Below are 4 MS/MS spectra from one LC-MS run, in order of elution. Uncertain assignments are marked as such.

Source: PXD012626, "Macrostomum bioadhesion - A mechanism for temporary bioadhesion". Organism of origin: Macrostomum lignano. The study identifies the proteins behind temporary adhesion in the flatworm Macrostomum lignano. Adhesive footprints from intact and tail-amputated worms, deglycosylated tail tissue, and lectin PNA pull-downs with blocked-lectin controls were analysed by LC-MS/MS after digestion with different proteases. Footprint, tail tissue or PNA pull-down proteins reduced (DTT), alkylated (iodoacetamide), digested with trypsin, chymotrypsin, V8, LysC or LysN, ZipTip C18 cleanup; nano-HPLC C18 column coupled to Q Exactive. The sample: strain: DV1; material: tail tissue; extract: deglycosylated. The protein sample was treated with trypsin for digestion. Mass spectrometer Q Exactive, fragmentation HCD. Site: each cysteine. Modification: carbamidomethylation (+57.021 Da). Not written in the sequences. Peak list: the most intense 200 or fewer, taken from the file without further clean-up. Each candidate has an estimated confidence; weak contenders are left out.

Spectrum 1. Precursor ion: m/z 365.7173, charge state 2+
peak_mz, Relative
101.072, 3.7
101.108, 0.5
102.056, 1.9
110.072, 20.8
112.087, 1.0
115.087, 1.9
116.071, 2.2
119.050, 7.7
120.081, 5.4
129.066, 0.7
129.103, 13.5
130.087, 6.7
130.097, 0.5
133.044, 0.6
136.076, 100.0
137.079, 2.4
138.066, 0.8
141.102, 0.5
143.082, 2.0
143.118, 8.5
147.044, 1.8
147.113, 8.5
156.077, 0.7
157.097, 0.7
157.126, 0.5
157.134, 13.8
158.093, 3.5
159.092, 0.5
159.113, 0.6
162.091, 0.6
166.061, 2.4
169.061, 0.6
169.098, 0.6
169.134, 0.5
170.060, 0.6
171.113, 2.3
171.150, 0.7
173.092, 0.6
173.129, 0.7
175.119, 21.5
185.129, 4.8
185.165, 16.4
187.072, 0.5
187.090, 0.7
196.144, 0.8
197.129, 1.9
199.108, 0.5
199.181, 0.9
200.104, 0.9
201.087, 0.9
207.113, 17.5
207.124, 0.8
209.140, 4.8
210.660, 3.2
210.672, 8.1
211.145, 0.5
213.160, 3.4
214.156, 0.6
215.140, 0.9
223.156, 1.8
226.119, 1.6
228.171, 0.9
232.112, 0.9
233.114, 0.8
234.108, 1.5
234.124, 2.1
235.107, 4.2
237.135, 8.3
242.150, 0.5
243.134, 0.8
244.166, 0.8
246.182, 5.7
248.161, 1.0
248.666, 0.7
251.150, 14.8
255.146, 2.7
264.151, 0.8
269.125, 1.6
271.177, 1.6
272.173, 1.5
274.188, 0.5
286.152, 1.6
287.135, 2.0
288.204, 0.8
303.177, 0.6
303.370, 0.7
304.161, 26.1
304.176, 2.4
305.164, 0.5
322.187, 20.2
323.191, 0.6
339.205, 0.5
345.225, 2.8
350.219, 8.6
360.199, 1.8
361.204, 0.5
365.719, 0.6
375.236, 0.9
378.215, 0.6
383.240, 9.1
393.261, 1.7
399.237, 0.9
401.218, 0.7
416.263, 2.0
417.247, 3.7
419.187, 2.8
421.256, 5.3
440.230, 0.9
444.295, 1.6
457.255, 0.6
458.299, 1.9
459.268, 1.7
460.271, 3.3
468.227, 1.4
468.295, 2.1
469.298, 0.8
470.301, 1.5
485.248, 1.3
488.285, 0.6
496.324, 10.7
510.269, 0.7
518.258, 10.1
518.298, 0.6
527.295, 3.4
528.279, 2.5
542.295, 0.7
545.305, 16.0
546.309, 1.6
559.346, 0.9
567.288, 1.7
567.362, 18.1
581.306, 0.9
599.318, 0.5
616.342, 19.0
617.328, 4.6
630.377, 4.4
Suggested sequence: no confident match

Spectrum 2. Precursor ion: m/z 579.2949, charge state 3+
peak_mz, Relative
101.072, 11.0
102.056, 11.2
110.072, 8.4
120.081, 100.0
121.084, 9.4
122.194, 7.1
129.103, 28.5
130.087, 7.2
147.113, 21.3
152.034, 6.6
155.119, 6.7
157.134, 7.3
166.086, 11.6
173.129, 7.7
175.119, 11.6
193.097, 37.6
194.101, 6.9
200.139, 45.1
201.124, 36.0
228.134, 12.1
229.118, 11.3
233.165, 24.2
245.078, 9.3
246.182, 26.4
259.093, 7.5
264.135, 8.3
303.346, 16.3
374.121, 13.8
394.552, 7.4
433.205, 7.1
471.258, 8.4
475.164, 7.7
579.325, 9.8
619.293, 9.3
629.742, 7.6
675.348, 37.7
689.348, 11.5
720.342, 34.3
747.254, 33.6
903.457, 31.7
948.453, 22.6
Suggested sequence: KGVADFGLDLTDEEVK (0.95)
PTMs: none
Error: -2.7 ppm
Bond coverage: 8 of 15
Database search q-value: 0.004
Assigned peaks: immonium E = 102.056, immonium F = 120.081, immonium F 13C = 121.084, y1-H2O = 129.103, y1-NH3 = 130.087, y1 = 147.113, internal LD-CO = 201.124, internal GVA = 228.134, internal LD = 229.118, internal DE = 245.078, y2 = 246.182, internal EE = 259.093, internal DEE = 374.121, b5 = 471.258, y5 = 619.293, b7 = 675.348, y6 = 720.342, b9 = 903.457, y8 = 948.453

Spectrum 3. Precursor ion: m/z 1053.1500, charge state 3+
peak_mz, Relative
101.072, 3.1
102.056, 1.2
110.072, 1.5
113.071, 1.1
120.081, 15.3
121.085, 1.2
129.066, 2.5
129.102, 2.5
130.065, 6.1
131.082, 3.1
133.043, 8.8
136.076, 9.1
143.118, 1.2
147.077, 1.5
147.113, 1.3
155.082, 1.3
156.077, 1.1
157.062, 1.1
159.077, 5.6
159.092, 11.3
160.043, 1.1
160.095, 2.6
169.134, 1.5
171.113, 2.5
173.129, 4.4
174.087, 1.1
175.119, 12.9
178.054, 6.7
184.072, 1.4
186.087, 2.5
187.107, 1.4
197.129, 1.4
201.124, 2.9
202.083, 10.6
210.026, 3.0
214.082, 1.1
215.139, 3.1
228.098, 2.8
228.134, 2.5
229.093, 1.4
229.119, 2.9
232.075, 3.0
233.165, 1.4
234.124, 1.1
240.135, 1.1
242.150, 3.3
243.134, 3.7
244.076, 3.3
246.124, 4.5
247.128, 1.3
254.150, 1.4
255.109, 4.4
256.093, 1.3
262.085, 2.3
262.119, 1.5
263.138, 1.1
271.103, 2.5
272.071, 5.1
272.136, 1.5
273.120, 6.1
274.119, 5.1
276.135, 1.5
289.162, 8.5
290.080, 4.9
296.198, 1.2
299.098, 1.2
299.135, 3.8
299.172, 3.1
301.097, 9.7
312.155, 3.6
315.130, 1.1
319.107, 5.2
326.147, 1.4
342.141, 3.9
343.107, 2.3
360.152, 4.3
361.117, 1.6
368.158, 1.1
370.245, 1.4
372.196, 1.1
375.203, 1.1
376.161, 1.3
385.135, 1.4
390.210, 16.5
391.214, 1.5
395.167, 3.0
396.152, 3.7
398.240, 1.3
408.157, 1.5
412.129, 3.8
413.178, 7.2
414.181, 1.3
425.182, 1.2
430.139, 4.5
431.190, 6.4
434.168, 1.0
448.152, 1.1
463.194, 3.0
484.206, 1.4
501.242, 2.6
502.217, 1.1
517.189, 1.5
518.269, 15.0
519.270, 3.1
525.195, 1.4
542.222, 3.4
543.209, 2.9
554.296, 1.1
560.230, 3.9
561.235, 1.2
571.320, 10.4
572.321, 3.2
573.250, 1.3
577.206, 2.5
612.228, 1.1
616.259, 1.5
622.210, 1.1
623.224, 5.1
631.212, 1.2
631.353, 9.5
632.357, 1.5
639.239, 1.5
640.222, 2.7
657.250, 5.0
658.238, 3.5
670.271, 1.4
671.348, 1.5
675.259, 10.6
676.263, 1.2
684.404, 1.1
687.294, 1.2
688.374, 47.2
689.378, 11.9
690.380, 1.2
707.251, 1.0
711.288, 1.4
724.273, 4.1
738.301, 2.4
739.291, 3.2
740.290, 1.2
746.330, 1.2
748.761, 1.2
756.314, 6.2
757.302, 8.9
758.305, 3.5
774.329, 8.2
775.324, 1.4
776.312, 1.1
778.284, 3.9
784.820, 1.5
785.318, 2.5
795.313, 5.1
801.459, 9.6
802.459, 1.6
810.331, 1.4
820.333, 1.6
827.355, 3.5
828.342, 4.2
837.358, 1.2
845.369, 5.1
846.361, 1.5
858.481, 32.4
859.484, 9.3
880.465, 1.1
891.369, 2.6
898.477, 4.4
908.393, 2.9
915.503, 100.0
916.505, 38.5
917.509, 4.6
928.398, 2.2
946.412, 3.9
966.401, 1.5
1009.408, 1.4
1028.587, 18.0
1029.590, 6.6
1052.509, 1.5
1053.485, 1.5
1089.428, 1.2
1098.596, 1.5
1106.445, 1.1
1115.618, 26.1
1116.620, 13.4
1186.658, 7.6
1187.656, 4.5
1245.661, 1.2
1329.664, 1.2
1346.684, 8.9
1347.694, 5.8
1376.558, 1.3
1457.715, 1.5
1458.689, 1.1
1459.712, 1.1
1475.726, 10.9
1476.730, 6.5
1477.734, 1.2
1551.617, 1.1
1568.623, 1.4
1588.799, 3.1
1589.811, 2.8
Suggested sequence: no reliable match

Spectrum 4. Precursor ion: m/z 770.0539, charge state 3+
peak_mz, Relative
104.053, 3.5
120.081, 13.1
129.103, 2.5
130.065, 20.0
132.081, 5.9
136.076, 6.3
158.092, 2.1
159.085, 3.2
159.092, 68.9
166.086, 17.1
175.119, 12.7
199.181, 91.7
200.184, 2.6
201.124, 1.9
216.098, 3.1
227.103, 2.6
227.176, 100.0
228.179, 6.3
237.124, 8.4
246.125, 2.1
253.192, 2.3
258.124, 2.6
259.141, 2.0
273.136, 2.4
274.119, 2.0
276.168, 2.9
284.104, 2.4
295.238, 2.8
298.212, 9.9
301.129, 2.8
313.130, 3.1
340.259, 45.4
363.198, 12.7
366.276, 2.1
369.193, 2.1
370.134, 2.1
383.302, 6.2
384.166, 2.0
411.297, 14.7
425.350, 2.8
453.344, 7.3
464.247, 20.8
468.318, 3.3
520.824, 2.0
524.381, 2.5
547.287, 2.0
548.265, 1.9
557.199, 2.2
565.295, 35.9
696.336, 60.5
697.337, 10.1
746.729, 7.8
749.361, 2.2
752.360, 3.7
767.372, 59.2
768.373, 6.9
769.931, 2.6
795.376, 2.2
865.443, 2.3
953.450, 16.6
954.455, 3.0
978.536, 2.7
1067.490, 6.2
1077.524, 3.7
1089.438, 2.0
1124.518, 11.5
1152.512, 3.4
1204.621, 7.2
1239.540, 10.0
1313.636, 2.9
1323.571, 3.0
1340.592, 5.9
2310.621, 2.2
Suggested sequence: unidentified